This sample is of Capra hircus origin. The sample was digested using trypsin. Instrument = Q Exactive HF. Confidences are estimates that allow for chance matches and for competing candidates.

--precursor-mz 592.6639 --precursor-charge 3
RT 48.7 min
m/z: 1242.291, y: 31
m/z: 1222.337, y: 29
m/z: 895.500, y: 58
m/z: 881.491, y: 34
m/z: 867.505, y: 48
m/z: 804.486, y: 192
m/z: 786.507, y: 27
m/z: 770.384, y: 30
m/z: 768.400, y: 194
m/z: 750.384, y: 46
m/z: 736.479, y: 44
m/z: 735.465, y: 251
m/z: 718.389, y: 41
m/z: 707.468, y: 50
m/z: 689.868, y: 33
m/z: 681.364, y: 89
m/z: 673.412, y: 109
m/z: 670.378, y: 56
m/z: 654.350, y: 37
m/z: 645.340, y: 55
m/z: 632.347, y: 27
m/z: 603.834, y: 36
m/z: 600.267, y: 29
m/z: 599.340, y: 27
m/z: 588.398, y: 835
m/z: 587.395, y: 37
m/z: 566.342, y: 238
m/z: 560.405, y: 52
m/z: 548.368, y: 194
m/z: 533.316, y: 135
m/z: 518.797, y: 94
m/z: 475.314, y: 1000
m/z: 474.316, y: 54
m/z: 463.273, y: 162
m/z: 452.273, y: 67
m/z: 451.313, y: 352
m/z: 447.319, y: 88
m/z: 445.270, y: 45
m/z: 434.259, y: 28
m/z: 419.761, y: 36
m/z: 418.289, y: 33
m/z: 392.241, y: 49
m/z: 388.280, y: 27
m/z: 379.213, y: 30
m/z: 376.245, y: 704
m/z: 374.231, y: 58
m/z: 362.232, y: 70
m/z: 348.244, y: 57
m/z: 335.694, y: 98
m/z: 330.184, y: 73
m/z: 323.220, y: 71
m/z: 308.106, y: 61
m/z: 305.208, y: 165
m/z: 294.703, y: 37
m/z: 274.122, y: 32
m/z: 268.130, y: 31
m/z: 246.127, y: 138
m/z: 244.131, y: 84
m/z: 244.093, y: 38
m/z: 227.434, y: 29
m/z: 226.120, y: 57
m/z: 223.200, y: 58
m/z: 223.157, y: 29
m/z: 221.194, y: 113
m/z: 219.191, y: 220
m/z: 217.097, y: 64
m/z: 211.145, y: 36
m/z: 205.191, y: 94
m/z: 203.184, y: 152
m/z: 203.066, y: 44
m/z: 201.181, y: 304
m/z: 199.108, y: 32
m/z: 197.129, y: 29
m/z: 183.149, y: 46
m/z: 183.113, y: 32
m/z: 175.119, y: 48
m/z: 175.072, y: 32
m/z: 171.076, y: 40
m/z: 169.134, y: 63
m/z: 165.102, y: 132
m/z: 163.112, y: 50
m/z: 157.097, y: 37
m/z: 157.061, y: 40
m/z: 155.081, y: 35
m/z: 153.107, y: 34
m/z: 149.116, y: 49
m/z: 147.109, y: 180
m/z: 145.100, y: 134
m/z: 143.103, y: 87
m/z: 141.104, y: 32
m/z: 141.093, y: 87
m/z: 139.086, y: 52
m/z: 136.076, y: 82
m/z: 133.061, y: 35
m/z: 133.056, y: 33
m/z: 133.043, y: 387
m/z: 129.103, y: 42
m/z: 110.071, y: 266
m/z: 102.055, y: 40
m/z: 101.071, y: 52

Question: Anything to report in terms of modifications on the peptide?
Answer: Yes, modified as follows: an iTRAQ 8-plex tag on the N-terminus, carbamidomethylation on C5 and an iTRAQ 8-plex tag on K10.

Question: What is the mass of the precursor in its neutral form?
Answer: Using (m/z − 1.00728) × 3, the mass is 1774.970 Da.

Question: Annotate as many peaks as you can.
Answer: y1 (451.313); y2 (566.342); y3 (681.364); y4 (768.400); y5 (881.491); b1 (376.245); b2 (475.314); b3 (588.398); b4 (735.465); b5 (895.500); y4-H2O (750.384); a2 (447.319); a3 (560.405); a4 (707.468); a5 (867.505); immonium C(cam) (133.043); intact tag (305.208)

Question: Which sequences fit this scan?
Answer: [+304.2054]-AVLFC[+57.0215]LSDDK[+304.2054]
Est. probability: 99%
Could also be: none

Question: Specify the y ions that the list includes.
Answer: y1, y2, y3, y4 and y5.

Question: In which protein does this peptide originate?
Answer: Cofilin 2 (CFL2, A0A8C2R3H9), residues 56 to 65.

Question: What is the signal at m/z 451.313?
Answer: m/z: 451.313 | Ion: y1 | Description: the last residue (K), charge 1+

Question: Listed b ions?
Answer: b1, b2, b3, b4 and b5.